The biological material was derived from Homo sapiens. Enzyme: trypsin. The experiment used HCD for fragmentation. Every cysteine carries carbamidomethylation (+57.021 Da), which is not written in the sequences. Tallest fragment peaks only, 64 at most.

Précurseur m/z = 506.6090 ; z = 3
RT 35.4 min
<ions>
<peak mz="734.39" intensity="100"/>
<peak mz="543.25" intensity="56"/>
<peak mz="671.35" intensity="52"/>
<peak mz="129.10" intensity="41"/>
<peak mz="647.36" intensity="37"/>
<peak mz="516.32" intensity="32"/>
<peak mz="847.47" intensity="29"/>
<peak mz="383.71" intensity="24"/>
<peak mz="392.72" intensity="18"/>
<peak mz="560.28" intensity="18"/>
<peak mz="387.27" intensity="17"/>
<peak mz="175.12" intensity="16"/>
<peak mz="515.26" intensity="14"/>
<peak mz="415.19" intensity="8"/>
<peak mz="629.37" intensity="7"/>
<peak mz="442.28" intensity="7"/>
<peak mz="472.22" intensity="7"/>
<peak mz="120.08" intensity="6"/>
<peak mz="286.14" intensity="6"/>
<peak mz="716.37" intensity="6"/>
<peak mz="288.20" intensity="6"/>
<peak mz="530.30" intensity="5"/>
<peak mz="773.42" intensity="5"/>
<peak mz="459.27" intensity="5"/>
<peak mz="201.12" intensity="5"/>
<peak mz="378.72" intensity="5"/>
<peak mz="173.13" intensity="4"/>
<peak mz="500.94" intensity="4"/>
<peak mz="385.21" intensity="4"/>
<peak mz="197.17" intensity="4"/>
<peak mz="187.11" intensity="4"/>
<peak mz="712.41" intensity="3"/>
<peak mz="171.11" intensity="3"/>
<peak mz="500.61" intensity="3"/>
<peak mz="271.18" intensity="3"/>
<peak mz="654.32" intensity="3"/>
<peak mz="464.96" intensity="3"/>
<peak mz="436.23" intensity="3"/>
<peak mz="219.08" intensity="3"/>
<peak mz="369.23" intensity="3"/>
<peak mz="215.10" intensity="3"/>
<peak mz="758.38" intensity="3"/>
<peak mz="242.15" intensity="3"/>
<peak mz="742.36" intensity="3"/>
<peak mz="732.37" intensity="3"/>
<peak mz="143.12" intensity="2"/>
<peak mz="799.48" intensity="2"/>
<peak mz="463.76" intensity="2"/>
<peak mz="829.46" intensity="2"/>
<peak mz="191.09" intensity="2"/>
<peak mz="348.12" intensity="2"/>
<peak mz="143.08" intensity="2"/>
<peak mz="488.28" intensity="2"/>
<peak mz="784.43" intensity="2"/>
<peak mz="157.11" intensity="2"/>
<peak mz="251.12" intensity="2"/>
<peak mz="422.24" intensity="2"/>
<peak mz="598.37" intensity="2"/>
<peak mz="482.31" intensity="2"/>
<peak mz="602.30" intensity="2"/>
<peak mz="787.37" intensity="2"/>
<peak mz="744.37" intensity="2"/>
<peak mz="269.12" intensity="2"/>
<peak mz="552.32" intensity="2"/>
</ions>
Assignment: REEGAKLSMEVLR (99%)
Theoretical neutral mass: 1516.8032 Da | Precursor mass error: +1.3 ppm | Bond coverage: 10 of 12 | From protein: Solute carrier family 22 member 6 (SLC22A6, Q4U2R8) | Location: 298-310 | Species: Homo sapiens | Order taken from the database: R1-E3
Assigned peaks: {"y1 +R": 175.12, "y2 +L": 288.20, "y3 +V": 387.27, "y4 +E": 516.32, "y5 +M": 647.36, "y6 +S": 734.39, "y7 +L": 847.47, "y8++ +K": 488.28, "y10++ +GA": 552.32, "b3 +REE": 415.19, "b4 +G": 472.22, "b5 +A": 543.25, "b6 +K": 671.35, "b7 +L": 784.43, "b7++": 392.72, "b8++ +S": 436.23, "y1-H2O": 157.11, "y2-NH3": 271.18, "y6-H2O": 716.37, "y7-H2O": 829.46, "b2-NH3": 269.12, "b6-NH3": 654.32, "b7-H2O++": 383.71, "a5": 515.26, "p-H2O+++": 500.61, "internal LS-CO": 173.13, "internal SM-CO": 191.09, "internal LS": 201.12, "internal SM": 219.08, "internal SME": 348.12, "p-H2O+++ iso1": 500.94}